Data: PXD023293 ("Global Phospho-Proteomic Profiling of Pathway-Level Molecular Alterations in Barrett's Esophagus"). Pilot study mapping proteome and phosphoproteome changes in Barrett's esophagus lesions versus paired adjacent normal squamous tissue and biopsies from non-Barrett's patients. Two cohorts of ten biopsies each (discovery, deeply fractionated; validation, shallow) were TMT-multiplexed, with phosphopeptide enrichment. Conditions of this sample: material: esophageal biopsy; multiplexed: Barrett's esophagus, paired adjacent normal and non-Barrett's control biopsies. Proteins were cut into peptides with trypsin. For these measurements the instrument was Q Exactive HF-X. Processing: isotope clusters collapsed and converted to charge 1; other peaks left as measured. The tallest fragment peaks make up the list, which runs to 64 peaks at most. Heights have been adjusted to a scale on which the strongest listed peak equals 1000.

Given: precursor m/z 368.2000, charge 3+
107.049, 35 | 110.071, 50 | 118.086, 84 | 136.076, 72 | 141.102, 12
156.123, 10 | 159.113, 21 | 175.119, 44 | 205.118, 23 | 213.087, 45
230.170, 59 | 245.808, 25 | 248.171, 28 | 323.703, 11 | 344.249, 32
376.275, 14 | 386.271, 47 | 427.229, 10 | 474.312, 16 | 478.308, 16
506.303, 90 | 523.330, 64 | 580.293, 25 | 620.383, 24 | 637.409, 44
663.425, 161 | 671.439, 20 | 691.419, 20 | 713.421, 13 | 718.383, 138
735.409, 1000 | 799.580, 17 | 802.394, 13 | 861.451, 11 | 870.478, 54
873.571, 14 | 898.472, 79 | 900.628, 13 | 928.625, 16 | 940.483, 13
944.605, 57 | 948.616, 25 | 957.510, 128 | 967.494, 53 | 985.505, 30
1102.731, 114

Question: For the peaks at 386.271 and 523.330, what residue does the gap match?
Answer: The residue matching the gap of 137.059 is histidine (H), residue mass 137.059.

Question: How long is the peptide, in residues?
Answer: The peptide has 7 residues.

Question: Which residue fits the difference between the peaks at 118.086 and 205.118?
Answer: Difference 87.032, in line with serine (S) (residue mass 87.032).

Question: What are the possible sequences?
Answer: (tmt)-RHPDYSV, probability 99%

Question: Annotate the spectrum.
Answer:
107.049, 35 [unknown] | 110.071, 50 [imm H] | 118.086, 84 [y_1] | 136.076, 72 [imm Y] | 141.102, 12 [unknown]
156.123, 10 [unknown] | 159.113, 21 [unknown] | 175.119, 44 [unknown] | 205.118, 23 [y_2] | 213.087, 45 [int(PD)]
230.170, 59 [whole tag] | 245.808, 25 [unknown] | 248.171, 28 [unknown] | 323.703, 11 [unknown] | 344.249, 32 [unknown]
376.275, 14 [unknown] | 386.271, 47 [b_1] | 427.229, 10 [unknown] | 474.312, 16 [unknown] | 478.308, 16 [unknown]
506.303, 90 [b_2-17] | 523.330, 64 [b_2] | 580.293, 25 [unknown] | 620.383, 24 [b_3] | 637.409, 44 [unknown]
663.425, 161 [unknown] | 671.439, 20 [unknown] | 691.419, 20 [unknown] | 713.421, 13 [unknown] | 718.383, 138 [b_4-17]
735.409, 1000 [b_4] | 799.580, 17 [unknown] | 802.394, 13 [unknown] | 861.451, 11 [unknown] | 870.478, 54 [a_5]
873.571, 14 [unknown] | 898.472, 79 [b_5] | 900.628, 13 [unknown] | 928.625, 16 [unknown] | 940.483, 13 [unknown]
944.605, 57 [unknown] | 948.616, 25 [unknown] | 957.510, 128 [a_6] | 967.494, 53 [b_6-18] | 985.505, 30 [b_6]
1102.731, 114 [unknown]

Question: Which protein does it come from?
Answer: Albumin (ALB, P02768), residues 361 to 367.

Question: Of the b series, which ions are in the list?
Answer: b1, b2, b3, b4, b5 and b6.